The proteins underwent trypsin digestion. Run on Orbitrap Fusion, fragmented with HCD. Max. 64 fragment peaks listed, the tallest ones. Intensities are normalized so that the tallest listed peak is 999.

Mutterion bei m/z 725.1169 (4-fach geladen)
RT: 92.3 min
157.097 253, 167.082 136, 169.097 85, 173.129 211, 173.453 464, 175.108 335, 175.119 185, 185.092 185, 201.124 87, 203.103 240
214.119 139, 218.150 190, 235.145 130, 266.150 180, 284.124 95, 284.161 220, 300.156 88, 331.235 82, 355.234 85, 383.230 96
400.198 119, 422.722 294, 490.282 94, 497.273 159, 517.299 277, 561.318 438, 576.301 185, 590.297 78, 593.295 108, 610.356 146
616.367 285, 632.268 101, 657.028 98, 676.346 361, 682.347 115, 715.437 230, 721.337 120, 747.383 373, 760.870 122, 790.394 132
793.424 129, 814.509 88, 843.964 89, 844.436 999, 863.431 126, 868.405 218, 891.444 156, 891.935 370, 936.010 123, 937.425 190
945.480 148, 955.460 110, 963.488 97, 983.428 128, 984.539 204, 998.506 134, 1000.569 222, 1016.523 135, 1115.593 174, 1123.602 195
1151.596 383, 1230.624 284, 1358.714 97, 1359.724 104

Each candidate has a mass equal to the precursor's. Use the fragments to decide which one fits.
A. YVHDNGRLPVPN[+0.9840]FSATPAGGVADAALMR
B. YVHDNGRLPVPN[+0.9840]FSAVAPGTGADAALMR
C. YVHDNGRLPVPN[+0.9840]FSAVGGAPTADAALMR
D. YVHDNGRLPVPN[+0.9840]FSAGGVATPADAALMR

D, that is, YVHDNGRLPVPN[+0.9840]FSAGGVATPADAALMR. The b and y ion matches total 10 for A, 10 for B, 12 for C and 16 for D.

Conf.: high, 90%
Explained peaks: 844.436 = y8, 561.318 = y5, 1151.596 = b10, 747.383 = y7, 891.935 = b17^2, 676.346 = y6, 422.722 = y8^2, 157.097 = internal GV, 1123.602 = a10, 175.119 = y1, 576.301 = b10^2, 1115.593 = y11, 945.480 = y9, 214.119 = internal GGV, 1016.523 = y10, 998.506 = y10-18, 790.394 = b14-18^2, 235.145 = a2, 863.431 = b16^2, 400.198 = b3, 682.347 = b12^2, 963.488 = y20-17^2, 284.124 = internal PAD, 490.282 = y4, 169.097 = internal PA